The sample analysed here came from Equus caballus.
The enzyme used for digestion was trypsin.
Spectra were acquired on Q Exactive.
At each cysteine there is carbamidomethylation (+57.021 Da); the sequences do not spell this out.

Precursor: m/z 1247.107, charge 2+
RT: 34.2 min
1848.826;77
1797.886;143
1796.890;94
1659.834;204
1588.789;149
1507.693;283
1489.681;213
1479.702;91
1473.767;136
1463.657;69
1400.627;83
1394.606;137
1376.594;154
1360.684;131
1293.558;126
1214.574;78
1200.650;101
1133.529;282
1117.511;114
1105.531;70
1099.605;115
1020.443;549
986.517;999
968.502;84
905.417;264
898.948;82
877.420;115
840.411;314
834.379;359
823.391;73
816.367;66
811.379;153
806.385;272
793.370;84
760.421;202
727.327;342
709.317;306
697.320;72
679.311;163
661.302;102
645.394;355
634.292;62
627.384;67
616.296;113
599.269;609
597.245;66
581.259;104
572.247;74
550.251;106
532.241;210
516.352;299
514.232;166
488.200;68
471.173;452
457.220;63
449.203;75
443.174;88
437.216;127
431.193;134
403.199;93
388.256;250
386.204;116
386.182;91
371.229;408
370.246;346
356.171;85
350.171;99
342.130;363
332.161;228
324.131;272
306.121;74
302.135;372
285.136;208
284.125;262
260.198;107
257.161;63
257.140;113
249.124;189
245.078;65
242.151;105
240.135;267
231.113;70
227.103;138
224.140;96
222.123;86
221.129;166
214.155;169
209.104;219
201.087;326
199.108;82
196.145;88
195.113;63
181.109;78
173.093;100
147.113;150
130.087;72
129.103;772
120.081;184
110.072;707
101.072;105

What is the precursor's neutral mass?
Neutral mass = 2 × (m/z − 1.00728) = 2492.199 Da.

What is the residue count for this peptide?
Residue count: 21.

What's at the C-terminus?
Lysine, written K.

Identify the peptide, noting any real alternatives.
AETFTFHADICTLPEDEKQIK, probability 99%

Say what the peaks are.
986.517 y8+; 129.103 y1-H2O+; 110.072 H immonium; 599.269 internal-PEDEK; 1020.443 b9+; 471.173 internal-PEDE; 371.229 y3-NH3+; 302.135 b3+; 342.130 internal-PED; 834.379 b7+; 645.394 y5+; 370.246 y3-H2O+; 727.327 internal-PEDEKQ; 201.087 b2+; 516.352 y4+; 1507.693 b13+; 1133.529 b10+; 324.131 internal-HAD; 806.385 a7+; 905.417 b8+; 284.125 b3-H2O+; 388.256 y3+; 332.161 internal-TFT-H2O; 209.104 internal-HA; 1489.681 b13-H2O+; 532.241 b5-H2O+; 285.136 internal-FH; 1659.834 y14+; 760.421 y6+; 249.124 internal-TF; 120.081 F immonium; 214.155 internal-QI-CO; 221.129 internal-TF-CO; 679.311 b6-H2O+; 1376.594 b12-H2O+; 147.113 y1+; 1588.789 y13+; 1797.886 y15+ isotope; 227.103 internal-PE; 1394.606 b12+; 1473.767 y12+; 431.193 b4-H2O+; 1360.684 y11+; 437.216 internal-HADI; 1293.558 b11+; 386.204 internal-EKQ; 877.420 a8+; 1099.605 y9+; 1117.511 b19++; 257.140 internal-FH-CO; 260.198 y2+; 550.251 b5+; 242.151 internal-QI; 101.072 Q immonium; 1200.650 y10+; 173.093 a2+; 350.171 internal-TFT; 1796.890 y15+; 386.182 internal-TFH; 1479.702 a13+; 356.171 internal-FHA; 968.502 y8-H2O+; 199.108 internal-PE-CO; 898.948 y15++; 181.109 internal-HA-CO; 1848.826 b16+; 449.203 b4+; 130.087 y1-NH3+; 697.320 b6+; 231.113 internal-TF-H2O; 1105.531 a10+; 627.384 y5-H2O+; 816.367 b7-H2O+; 245.078 internal-ED; 457.220 internal-TFHA; 257.161 internal-KQ

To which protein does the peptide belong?
Albumin (ALB, P35747), residues 527 to 547.